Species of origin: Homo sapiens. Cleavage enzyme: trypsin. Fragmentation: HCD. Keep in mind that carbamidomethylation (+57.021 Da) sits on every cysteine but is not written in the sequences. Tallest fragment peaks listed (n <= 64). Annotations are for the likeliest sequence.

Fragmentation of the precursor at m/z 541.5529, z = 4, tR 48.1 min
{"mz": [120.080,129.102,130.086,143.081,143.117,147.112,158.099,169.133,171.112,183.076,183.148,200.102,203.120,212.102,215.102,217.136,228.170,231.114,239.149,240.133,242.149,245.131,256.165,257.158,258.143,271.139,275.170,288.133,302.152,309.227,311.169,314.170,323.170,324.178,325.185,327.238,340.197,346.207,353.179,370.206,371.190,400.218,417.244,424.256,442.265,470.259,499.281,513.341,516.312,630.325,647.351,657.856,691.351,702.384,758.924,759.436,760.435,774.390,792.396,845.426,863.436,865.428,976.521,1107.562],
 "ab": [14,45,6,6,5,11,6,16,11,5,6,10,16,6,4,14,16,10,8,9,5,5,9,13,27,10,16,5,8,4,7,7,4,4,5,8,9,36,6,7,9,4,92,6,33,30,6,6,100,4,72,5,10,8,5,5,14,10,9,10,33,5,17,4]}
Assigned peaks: y1 = 147.112 | y2 = 275.170 | y3 = 346.207 | y4 = 417.244 | y5 = 516.312 | y6 = 647.351 | y6++ = 324.178 | y7 = 760.435 | b2 = 228.170 | b3 = 327.238 | b4 = 442.265 | b13++ = 702.384 | b14++ = 758.924 | y1-H2O = 129.102 | y1-NH3 = 130.086 | y2-H2O = 257.158 | y2-NH3 = 258.143 | y4-NH3 = 400.218 | y5-NH3 = 499.281 | y6-NH3 = 630.325 | b3-H2O = 309.227 | b4-H2O = 424.256 | b12-H2O++ = 657.856 | int(AA) = 143.081 | int(VA-CO) = 143.117 | int(VA) = 171.112 | int(AQ) = 200.102 | int(MV-CO) = 203.120 | int(PN) = 212.102 | int(VD) = 215.102 | int(LM-CO) = 217.136 | int(MV) = 231.114 | int(VAA) = 242.149 | int(LM) = 245.131 | int(AAQ) = 271.139 | int(MVA) = 302.152 | int(VPN) = 311.169 | int(VDV) = 314.170 | int(PNK) = 340.197 | int(VAAQ) = 370.206 | int(PNKFGF) = 691.351 | immonium F = 120.080
Putative peptide: VKVDVPNKFGFTALMVAAQK (0.99)
PTMs: none; Molecular formula: C100H163N25O26S; Monoisotopic mass: 2162.1922 Da; Bonds covered: 10 of 19; Organism: Homo sapiens; Order not fixed by the main ion series: V1-K2, V5-A13